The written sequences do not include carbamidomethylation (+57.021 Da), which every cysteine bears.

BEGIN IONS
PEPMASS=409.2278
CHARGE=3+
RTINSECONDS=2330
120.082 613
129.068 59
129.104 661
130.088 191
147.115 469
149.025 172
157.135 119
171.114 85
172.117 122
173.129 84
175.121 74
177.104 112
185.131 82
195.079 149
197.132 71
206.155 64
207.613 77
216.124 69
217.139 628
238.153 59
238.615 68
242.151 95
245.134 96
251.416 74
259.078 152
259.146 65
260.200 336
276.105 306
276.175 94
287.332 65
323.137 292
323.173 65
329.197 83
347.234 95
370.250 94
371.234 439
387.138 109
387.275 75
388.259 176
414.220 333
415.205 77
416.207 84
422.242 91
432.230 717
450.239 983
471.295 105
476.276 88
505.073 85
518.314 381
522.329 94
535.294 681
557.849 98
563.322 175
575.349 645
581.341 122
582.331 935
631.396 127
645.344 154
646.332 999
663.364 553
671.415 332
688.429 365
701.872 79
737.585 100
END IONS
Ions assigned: {"y1 +K": 147.115, "y2 +L": 260.200, "y3 +Q": 388.259, "y4 +M[Oxidation]": 535.294, "y5 +Q": 663.364, "y7(2+) +SI": 432.230, "b2 +KF": 276.175, "b4 +SS": 450.239, "b5 +I": 563.322, "y1-H2O": 129.104, "y1-NH3": 130.088, "y3-H2O": 370.250, "y3-NH3": 371.234, "y4-CH4SO": 471.295, "y5-NH3": 646.332, "b2-NH3": 259.146, "a4": 422.242, "imm F": 120.082}
Matches:
- KFSSIQM[Oxidation]QLK 99%
Modified residues: oxidation on M7
Chemical formula: C54H92N14O16S
Precursor mass error: +6.5 ppm
Precursor neutral mass: 1224.662 Da
Order not fixed by the main ion series: K1-F2

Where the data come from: The sample was prepared from Homo sapiens. Proteins were subjected to digestion with trypsin. Ions fragmented via HCD.